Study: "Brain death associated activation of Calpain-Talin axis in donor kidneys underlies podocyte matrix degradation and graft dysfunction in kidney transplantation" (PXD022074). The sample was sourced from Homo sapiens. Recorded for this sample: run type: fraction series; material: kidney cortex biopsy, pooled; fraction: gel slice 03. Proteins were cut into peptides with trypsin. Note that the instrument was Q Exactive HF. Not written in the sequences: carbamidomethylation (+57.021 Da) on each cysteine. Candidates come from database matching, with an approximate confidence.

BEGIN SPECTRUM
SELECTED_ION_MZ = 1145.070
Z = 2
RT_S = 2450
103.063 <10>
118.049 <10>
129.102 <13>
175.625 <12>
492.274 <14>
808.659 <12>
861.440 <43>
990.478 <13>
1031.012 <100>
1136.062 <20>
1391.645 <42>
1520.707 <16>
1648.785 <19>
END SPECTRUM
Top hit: EVPTTLKECIQEPSSVSQTR
Estimated probability: 90%
Not ruled out: n/a
Elemental formula: C95H161N27O36S; Calculated mass: 2288.1318 Da; Share of listed intensity explained: 78%; Bond coverage: 6 of 19; Taxon: Homo sapiens; Order not fixed by the main ion series: E1-V2, P3-L6, C9-Q11, P13-R20
Interpreted peaks: 861.440 is y8 | 990.478 is y9 | 1031.012 is y18(2+) | 1136.062 is p-H2O(2+) | 1391.645 is y12 | 1520.707 is y13 | 1648.785 is y14